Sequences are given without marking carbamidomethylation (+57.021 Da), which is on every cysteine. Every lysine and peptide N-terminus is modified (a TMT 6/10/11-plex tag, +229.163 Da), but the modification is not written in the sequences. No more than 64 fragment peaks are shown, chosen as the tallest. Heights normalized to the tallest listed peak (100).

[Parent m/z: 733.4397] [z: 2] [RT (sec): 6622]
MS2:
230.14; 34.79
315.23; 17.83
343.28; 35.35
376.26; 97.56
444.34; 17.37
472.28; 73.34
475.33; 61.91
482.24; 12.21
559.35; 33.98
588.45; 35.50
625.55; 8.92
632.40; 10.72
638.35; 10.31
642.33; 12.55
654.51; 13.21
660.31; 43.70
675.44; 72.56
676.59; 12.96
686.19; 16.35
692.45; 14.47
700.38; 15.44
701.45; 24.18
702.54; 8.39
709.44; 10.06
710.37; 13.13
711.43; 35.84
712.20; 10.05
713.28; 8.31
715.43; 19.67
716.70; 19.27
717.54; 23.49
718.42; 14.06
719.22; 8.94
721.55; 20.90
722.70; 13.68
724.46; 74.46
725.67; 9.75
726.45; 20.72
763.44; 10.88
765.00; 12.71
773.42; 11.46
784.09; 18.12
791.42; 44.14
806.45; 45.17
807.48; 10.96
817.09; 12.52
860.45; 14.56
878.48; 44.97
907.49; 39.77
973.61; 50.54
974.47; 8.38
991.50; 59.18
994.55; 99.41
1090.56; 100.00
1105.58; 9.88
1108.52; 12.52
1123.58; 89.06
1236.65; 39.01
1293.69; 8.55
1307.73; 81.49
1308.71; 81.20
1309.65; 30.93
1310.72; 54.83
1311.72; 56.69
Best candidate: LESTMSLVK
ID confidence: very strong
Mods: only the fixed ones; Molecular formula: C59[13C]8H118N12[15N]2O19S; Monoisotopic mass: 1464.8627 Da; Bonds covered: 8 of 8; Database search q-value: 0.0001; Source protein: Inositol 1,4,5-trisphosphate-gated calcium channel ITPR2 (ITPR2, Q14571); Location: 2653-2661
Ions assigned:
376.26 y1
475.33 y2
588.45 y3
675.44 y4
806.45 y5
907.49 y6
994.55 y7
1123.58 y8
343.28 b1
472.28 b2
559.35 b3
660.31 b4
791.42 b5
878.48 b6
991.50 b7
1090.56 b8
1105.58 y8-H2O
642.33 b4-H2O
773.42 b5-H2O
860.45 b6-H2O
315.23 a1
444.34 a2
632.40 a4
763.44 a5
724.46 prec-H2O++
676.59 y4 isotope
807.48 y5 isotope

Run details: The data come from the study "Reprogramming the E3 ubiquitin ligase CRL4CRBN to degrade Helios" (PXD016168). Sample origin: Homo sapiens. Recorded for this sample: run type: fraction series; strain: Jurkat; material: cells; health: T-cell acute lymphoblastic leukemia cell line; time: 4 hours; tmt channels: vehicle (DMSO) x3, ALV1 1 µM, ALV2 1 µM; fraction: 6. Proteolysis: trypsin. Mass spectrometer: Orbitrap Fusion Lumos. Fragmentation method: CID. Fragment tolerance: 0.5 m/z.